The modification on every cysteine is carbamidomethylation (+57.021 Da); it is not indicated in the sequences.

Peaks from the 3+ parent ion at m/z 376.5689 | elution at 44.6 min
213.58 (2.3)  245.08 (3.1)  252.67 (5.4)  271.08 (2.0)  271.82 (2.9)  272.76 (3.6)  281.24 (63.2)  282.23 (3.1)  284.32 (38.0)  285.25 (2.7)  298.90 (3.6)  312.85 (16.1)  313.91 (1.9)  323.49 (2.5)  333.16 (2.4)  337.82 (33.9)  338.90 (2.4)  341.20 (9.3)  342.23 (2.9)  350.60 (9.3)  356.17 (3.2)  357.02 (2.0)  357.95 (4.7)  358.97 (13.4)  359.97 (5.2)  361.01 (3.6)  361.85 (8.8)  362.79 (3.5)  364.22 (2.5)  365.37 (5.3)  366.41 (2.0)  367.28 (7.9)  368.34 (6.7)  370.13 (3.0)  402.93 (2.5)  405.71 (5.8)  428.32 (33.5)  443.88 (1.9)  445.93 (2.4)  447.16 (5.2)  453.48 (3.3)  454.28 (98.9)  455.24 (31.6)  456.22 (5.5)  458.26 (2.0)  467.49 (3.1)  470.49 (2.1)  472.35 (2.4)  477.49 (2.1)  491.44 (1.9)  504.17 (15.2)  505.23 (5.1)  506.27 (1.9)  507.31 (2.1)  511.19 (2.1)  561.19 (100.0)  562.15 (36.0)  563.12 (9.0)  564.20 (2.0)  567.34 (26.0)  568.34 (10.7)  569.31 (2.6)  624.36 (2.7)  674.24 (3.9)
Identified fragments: y2 at 333.16 | y3 at 447.16 | y4 at 504.17 | y5 at 561.19 | y5++ at 281.24 | y6 at 674.24 | y6++ at 337.82 | b4 at 454.28 | b5 at 567.34 | b5++ at 284.32 | b6 at 624.36 | b6++ at 312.85 | b3 or b7++ at 341.20 | b4 iso1 at 455.24 | y4 iso1 at 505.23 | y5 iso1 at 562.15 | b5 iso1 at 568.34
Potential peptides:
#1 KIVILGGNWK - 0.99
Modifications: none | Elemental formula: C54H90N14O12 | Theoretical neutral mass: 1126.6863 Da | Mass error: -1.2 ppm | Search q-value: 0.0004 | Observed mass: 1126.685 Da | Order taken from the database: K1-I4, W9-K10

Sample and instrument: Experimental condition: material: liver. The digest was prepared with trypsin. Dissociation method: CID. Fragment masses are of low resolution, good to about 0.5 m/z.